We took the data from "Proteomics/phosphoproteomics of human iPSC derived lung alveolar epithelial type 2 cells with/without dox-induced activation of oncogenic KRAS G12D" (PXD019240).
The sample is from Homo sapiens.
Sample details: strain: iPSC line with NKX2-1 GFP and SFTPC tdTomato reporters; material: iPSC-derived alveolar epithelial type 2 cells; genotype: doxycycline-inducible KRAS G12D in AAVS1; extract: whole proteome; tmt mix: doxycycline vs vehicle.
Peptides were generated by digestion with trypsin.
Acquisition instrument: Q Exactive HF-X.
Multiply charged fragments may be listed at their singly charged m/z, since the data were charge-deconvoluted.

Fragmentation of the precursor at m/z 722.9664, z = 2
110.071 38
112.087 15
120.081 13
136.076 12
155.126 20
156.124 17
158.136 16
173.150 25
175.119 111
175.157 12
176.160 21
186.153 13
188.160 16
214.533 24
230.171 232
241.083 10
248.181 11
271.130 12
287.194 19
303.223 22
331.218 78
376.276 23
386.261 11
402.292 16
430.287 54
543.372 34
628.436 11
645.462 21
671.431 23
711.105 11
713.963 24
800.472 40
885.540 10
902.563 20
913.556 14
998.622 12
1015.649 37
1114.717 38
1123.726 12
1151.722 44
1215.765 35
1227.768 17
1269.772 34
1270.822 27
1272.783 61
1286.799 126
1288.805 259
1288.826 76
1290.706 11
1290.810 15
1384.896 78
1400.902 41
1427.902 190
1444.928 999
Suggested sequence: [+229.1629]-TVLQEIK[+229.1629]R
Confidence: 0.99
Lower-ranked matches: n/a
Formula: C59[13C]8H119N15[15N]2O17
Matched intensity: 58%
Bonds covered: 7 of 7
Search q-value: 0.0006
Protein: PHD finger protein 6 (PHF6, Q8IWS0)
Organism: Homo sapiens
Residues the ladder does not order: none
Interpreted peaks:
- parent, 1444.93
- cleaved tag, 230.17
- y1, 175.12
- b1, 331.22
- b2, 430.29
- b5, 800.47
- y7, 1114.72
- y6, 1015.65
- b3, 543.37
- b7, 1270.82
- parent-18^2+, 713.96
- b4, 671.43
- a1, 303.22
- y3, 645.46
- y5, 902.56
- a2, 402.29
- immonium R-17, 112.09
- b6, 913.56
- y6-17, 998.62
- y3-17, 628.44
- y5-17, 885.54